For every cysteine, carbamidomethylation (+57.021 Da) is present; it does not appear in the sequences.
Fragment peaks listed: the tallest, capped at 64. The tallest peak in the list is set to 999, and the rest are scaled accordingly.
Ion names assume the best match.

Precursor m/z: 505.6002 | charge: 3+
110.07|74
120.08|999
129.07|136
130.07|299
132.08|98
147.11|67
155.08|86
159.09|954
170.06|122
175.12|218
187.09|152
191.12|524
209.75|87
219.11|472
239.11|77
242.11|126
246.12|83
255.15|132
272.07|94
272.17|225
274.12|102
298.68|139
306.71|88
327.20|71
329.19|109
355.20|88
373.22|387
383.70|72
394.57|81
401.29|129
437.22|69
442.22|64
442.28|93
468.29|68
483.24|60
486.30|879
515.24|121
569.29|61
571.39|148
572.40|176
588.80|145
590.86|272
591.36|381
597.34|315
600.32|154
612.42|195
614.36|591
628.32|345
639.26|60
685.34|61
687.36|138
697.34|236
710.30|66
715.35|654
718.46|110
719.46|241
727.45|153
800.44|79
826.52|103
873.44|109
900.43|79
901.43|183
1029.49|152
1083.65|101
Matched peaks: 175.12 -> y1, 272.17 -> y2, 373.22 -> y3, 486.30 -> y4, 614.36 -> y5, 800.44 -> y6, 515.24 -> b4, 628.32 -> b5, 715.35 -> b6, 901.43 -> b7, 1029.49 -> b8, 255.15 -> y2-NH3, 468.29 -> y4-H2O, 597.34 -> y5-NH3, 298.68 -> y5-H2O^2, 697.34 -> b6-H2O, 442.22 -> b7-H2O^2, 600.32 -> a5, 687.36 -> a6, 873.44 -> a7, 246.12 -> int. SW-CO, 274.12 -> int. SW, 159.09 -> immonium W
Sequence: DRWGLSWQITPR
Confidence: 0.99
Also possible: none close
Chemical formula: C69H103N21O18
Calculated monoisotopic mass: 1513.7790 Da
Error: -0.1 ppm
Explained intensity: 49%
Protein: 3-Demethylubiquinone-9 3-methyltransferase (H16_A1649, Q0KB40)
Organism: Cupriavidus necator
Precursor neutral mass: 1513.779 Da
Residues whose order the peaks leave open: D1-G4
Probable second peptide in the scan: AFLPGSLVDVRPIK (3+, m/z 504.64): 147.11 -> y1, 219.11 -> b2, 612.42 -> y5, 727.45 -> y6, 826.52 -> y7, 1083.65 -> y10

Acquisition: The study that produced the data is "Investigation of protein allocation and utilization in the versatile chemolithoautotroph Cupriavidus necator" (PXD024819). The sample was taken from Cupriavidus necator H16. Sample details: strain: H16 (DSM 428); genome: GCA_000009285.2; material: whole cells; setting: chemostat steady state; medium: minimal medium, ammonium limitation (fructose carbon source); dilution rate: 0.20 per hour. Digestion of the proteins employed trypsin. Spectra were recorded on Q Exactive HF using HCD fragmentation.